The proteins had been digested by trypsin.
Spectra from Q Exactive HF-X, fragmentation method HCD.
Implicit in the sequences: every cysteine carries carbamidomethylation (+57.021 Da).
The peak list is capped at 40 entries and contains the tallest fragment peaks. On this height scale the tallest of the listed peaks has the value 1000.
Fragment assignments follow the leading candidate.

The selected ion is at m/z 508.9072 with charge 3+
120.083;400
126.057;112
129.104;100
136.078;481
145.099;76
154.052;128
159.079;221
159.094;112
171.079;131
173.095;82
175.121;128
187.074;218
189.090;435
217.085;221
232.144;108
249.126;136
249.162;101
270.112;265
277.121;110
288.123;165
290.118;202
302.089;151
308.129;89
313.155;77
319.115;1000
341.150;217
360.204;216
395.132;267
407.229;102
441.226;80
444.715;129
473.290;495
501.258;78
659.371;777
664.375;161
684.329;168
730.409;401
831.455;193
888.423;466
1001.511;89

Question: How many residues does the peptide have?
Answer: Its length is 13 residues.

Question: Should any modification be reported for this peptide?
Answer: Nope.

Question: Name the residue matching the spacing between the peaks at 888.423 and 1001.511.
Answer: Gap 113.088: leucine or isoleucine (L/I), residue mass 113.084.

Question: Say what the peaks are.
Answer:
y1+: 175.121
y3+: 441.226
y5+: 684.329
y7+: 888.423
y7++: 444.715
y8+: 1001.511
y8++: 501.258
b2+: 217.085
a2+: 189.090
int. GSY-H2O: 290.118
int. GSY: 308.129
imm. F: 120.083
imm. Y: 136.078
imm. W: 159.094

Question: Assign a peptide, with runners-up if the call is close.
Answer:
1. SEGSYIGFGWHER 99%
Probable co-eluting peptide: DATAWLQGR/2 at m/z 509.27, with b2+ 187.074, y2+ 232.144, b3+ 288.123, y3+ 360.204, y4+ 473.290, y5+ 659.371, y6+ 730.409, y7+ 831.455